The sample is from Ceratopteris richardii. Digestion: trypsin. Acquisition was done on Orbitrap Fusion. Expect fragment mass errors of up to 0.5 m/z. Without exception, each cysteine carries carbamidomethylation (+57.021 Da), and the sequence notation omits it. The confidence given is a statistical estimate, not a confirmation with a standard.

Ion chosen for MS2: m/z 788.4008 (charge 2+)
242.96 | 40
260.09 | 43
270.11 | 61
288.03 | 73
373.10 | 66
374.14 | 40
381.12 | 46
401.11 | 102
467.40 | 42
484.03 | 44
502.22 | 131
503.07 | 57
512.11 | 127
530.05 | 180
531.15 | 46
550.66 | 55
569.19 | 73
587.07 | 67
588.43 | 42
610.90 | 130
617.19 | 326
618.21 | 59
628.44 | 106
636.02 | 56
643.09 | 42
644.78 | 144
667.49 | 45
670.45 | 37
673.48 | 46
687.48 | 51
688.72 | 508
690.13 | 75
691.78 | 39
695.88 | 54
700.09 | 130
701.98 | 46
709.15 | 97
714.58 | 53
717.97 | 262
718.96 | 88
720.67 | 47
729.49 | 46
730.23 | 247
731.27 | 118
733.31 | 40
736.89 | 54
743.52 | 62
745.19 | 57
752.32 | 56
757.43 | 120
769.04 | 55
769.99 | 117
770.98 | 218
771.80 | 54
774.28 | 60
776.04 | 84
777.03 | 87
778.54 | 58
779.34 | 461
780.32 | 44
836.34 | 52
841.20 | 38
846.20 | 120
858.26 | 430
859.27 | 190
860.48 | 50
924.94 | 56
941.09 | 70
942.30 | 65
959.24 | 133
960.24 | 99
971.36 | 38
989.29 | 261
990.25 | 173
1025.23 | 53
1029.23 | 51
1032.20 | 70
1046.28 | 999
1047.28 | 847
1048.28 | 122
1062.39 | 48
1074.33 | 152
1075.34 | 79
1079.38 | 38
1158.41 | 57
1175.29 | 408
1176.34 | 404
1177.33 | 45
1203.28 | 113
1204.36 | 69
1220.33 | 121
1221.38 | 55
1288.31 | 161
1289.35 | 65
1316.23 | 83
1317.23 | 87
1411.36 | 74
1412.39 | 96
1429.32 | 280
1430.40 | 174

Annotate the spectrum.
| m/z | ion |
|---|---|
| 502.22 | y_4 |
| 617.19 | y_5 |
| 730.23 | y_6 |
| 858.26 | y_7 |
| 989.29 | y_8 |
| 1046.28 | y_9 |
| 1175.29 | y_10 |
| 644.78 | y_11++ |
| 709.15 | y_12++ |
| 288.03 | b_3 |
| 401.11 | b_4 |
| 530.05 | b_5 |
| 587.07 | b_6 |
| 717.97 | b_7 |
| 846.20 | b_8 |
| 959.24 | b_9 |
| 1074.33 | b_10 |
| 1203.28 | b_11 |
| 1316.23 | b_12 |
| 1429.32 | b_13 |
| 242.96 | y_2-NH3 |
| 484.03 | y_4-H2O |
| 841.20 | y_7-NH3 |
| 971.36 | y_8-H2O |
| 1029.23 | y_9-NH3 |
| 1158.41 | y_10-NH3 |
| 512.11 | b_5-H2O |
| 569.19 | b_6-H2O |
| 700.09 | b_7-H2O |
| 941.09 | b_9-H2O |
| 1411.36 | b_13-H2O |
| 1412.39 | b_13-NH3 |
| 690.13 | a_7 |
| 1288.31 | y_11 or a_12 |
| 779.34 | parent-H2O++ |
| 503.07 | y_4 isotope |
| 531.15 | b_5 isotope |
| 618.21 | y_5 isotope |
| 718.96 | b_7 isotope |
| 731.27 | y_6 isotope |
| 859.27 | y_7 isotope |
| 960.24 | b_9 isotope |
| 990.25 | y_8 isotope |
| 1075.34 | b_10 isotope |
| 1204.36 | b_11 isotope |
| 1430.40 | b_13 isotope |

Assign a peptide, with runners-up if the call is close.
1. GTELEGMQLDELLK (99%)

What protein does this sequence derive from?
superoxide dismutase (KP509_01G120000, A0A8T2VKH7), residues 84 to 97.

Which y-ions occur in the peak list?
y4, y5, y6, y7, y8, y9, y10, y11 and y12.

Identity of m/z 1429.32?
m/z 1429.32 is due to b_13, that is, the first 13 residues (GTELEGMQLDELL), charge 1+.

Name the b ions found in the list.
b3, b4, b5, b6, b7, b8, b9, b10, b11, b12 and b13.